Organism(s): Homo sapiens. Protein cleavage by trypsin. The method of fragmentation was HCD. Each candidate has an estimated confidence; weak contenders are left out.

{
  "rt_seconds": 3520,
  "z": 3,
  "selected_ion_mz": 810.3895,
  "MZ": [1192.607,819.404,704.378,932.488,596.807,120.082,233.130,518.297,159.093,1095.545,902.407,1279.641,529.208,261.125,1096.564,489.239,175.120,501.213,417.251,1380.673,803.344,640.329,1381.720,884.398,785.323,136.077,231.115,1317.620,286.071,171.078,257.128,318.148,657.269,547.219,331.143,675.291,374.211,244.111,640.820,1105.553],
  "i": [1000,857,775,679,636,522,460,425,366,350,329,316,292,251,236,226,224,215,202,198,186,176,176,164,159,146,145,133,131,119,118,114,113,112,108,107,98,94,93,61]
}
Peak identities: 175.120 = y1, 417.251 = y3, 518.297 = y4, 704.378 = y5, 819.404 = y6, 932.488 = y7, 1095.545 = y8, 1192.607 = y9, 596.807 = y9++, 1279.641 = y10, 640.329 = y10++, 547.219 = b5, 803.344 = b7, 902.407 = b8, 529.208 = b5-H2O, 657.269 = b6-H2O, 785.323 = b7-H2O, 884.398 = b8-H2O, 233.130 = int. PY-CO, 244.111 = int. GW, 257.128 = int. QQ, 261.125 = int. PY, 331.143 = int. SGW, 374.211 = int. PYL, 489.239 = int. PYLD, 120.082 = Imm-F, 136.077 = Imm-Y, 159.093 = Imm-W
Shortlist:
1) ESSGWQQVFTSPYLDWTIER (confident)
Modifications: none
Theoretical neutral mass: 2428.1335 Da
Mass error: +5.4 ppm
Intensity explained: 84%
Bonds covered: 12 of 19
Measured neutral mass: 2428.147 Da
Order taken from the database: E1-W5, F9-T10, I18-E19